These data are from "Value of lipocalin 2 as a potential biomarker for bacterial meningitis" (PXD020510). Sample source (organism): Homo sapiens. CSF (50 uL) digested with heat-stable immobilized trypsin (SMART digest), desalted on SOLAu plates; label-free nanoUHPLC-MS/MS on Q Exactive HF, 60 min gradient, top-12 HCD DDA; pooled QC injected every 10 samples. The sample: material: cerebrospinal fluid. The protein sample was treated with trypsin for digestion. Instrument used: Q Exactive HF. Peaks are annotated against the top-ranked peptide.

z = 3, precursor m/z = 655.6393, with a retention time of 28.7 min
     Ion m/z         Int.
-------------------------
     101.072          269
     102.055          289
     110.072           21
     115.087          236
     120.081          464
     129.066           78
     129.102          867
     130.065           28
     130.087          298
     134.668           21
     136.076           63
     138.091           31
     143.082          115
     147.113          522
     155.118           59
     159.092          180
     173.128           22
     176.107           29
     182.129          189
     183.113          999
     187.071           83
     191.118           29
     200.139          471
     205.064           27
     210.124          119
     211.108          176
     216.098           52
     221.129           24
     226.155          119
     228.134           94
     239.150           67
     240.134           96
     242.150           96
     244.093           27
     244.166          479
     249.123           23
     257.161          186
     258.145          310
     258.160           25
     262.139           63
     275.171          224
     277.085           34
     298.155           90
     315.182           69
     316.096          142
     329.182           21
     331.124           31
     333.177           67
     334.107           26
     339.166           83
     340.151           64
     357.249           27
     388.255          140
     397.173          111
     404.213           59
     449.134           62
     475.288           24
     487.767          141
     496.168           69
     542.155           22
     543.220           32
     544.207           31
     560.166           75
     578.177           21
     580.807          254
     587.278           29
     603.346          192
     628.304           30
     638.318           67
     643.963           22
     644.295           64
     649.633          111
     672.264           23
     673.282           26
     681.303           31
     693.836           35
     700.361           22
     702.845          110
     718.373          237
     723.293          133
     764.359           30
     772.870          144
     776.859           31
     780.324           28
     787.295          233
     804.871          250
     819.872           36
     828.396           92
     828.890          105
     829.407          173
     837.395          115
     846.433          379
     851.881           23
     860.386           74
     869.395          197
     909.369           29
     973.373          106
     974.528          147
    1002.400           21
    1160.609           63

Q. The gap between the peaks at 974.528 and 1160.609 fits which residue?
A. That is a gap of 186.081, so it matches tryptophan (W) (residue mass 186.079).

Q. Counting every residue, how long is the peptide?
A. Length: 16 residues.

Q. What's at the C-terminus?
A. Lysine, written K.

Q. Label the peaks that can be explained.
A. 147.113: y1 +K | 275.171: y2 +Q | 138.091: y2²⁺ | 388.255: y3 +L | 603.346: y5 +SQ | 718.373: y6 +D | 846.433: y7 +Q | 974.528: y8 +K | 487.767: y8²⁺ | 1160.609: y9 +W | 580.807: y9²⁺ | 638.318: y10²⁺ +D | 702.845: y11²⁺ +E | 804.871: y13²⁺ +GM(ox) | 869.395: y14²⁺ +E | 228.134: b2 +QV | 129.102: y1-H2O | 130.087: y1-NH3 | 257.161: y2-H2O | 258.145: y2-NH3 | 700.361: y6-H2O | 829.407: y7-NH3 | 693.836: y11-H2O²⁺ | 772.870: y13-CH4SO²⁺ | 837.395: y14-CH4SO²⁺ | 860.386: y14-H2O²⁺ | 210.124: b2-H2O | 211.108: b2-NH3 | 339.166: b3-H2O | 340.151: b3-NH3 | 397.173: b4-NH3 | 543.220: b5-H2O | 544.207: b5-NH3 | 672.264: b6-H2O | 787.295: b7-H2O | 973.373: b8-H2O | 780.324: b13-H2O²⁺ | 101.072: a1 | 200.139: a2 | 329.182: a3 | 649.633: p-H2O³⁺ | 187.071: internal-EG | 205.064: internal-GM(ox) | 216.098: internal-SQ | 242.150: internal-QL | 244.093: internal-QD | 277.085: internal-M(ox)E | 315.182: internal-WK | 316.096: internal-EGM(ox)-H2O | 331.124: internal-QDS | 334.107: internal-EGM(ox) | 449.134: internal-GM(ox)ED | 102.055: imm(E) | 159.092: imm(W)

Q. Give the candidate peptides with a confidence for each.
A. QVEGM(ox)EDWKQDSQLQK
Posterior probability: 0.99
Other contenders: nothing close

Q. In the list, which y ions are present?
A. y1, y2, y3, y5, y6, y7, y8, y9, y10, y11, y13 and y14.